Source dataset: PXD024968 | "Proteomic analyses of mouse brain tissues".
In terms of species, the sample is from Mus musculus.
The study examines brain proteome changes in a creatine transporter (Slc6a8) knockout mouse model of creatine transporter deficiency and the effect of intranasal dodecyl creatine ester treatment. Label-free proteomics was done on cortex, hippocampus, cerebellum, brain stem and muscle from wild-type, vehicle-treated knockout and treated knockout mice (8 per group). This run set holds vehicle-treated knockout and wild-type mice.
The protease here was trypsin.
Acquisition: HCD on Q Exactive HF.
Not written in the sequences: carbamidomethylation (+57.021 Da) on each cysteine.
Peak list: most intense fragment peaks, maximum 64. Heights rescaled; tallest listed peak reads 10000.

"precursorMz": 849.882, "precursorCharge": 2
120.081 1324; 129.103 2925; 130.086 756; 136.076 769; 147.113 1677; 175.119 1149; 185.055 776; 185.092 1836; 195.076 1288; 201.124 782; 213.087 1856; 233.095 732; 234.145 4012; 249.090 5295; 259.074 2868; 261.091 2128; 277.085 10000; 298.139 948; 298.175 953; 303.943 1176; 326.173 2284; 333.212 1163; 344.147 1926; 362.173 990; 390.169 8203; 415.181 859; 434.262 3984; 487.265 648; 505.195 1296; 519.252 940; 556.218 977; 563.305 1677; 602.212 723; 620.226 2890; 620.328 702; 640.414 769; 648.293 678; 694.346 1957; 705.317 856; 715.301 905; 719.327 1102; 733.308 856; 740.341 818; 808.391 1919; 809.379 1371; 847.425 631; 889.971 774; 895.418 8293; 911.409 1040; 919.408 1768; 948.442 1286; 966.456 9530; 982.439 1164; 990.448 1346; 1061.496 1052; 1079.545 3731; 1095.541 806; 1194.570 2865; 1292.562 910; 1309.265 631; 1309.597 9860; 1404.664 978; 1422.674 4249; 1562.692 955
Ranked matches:
- M[Oxidation]EIDDLASNMETVSK [near certain]
Modifications: oxidation on M1
Monoisotopic mass: 1697.7488 Da
Explained intensity: 79%
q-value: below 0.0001
Order not fixed by the main ion series: M1-E2
Matched peaks: {"147.113": "y_1", "234.145": "y_2", "333.212": "y_3", "434.262": "y_4", "563.305": "y_5", "694.346": "y_6", "808.391": "y_7", "895.418": "y_8", "966.456": "y_9", "1079.545": "y_10", "1194.570": "y_11", "1309.597": "y_12", "1422.674": "y_13", "277.085": "b_2", "390.169": "b_3", "505.195": "b_4", "620.226": "b_5", "733.308": "b_6", "129.103": "y_1-H2O", "130.086": "y_1-NH3", "948.442": "y_9-H2O", "1292.562": "y_12-NH3", "1404.664": "y_13-H2O", "213.087": "b_2-CH4SO", "259.074": "b_2-H2O", "326.173": "b_3-CH4SO", "602.212": "b_5-H2O", "715.301": "b_6-H2O", "249.090": "a_2", "362.173": "a_3", "705.317": "a_6", "201.124": "TV internal", "233.095": "ME-CO internal", "261.091": "ME internal", "344.147": "IDD internal", "415.181": "DDLA internal"}